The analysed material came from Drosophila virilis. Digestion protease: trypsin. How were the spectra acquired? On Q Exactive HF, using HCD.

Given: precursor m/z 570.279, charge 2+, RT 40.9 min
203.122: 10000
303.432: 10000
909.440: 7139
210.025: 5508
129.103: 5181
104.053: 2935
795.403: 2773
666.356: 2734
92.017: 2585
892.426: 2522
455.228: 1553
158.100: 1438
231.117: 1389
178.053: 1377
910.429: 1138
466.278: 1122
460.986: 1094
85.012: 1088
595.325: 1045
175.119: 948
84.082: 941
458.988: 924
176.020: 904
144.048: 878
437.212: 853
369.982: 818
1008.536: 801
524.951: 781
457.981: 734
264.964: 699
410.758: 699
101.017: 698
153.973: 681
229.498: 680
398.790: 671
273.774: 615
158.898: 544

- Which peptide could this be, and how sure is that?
  MVNEAEKYR (99%)

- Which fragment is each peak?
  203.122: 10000 [a2]
303.432: 10000 [n/a]
909.440: 7139 [y7]
210.025: 5508 [n/a]
129.103: 5181 [n/a]
104.053: 2935 [immonium M]
795.403: 2773 [y6]
666.356: 2734 [y5]
92.017: 2585 [n/a]
892.426: 2522 [y7-NH3]
455.228: 1553 [y7²⁺]
158.100: 1438 [n/a]
231.117: 1389 [b2]
178.053: 1377 [n/a]
910.429: 1138 [n/a]
466.278: 1122 [y3]
460.986: 1094 [n/a]
85.012: 1088 [n/a]
595.325: 1045 [y4]
175.119: 948 [y1]
84.082: 941 [immonium K-NH3]
458.988: 924 [n/a]
176.020: 904 [n/a]
144.048: 878 [n/a]
437.212: 853 [n/a]
369.982: 818 [n/a]
1008.536: 801 [n/a]
524.951: 781 [n/a]
457.981: 734 [n/a]
264.964: 699 [n/a]
410.758: 699 [n/a]
101.017: 698 [n/a]
153.973: 681 [n/a]
229.498: 680 [n/a]
398.790: 671 [n/a]
273.774: 615 [n/a]
158.898: 544 [n/a]

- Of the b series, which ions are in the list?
  b2.

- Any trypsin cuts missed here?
  1; cleavage was missed after K7.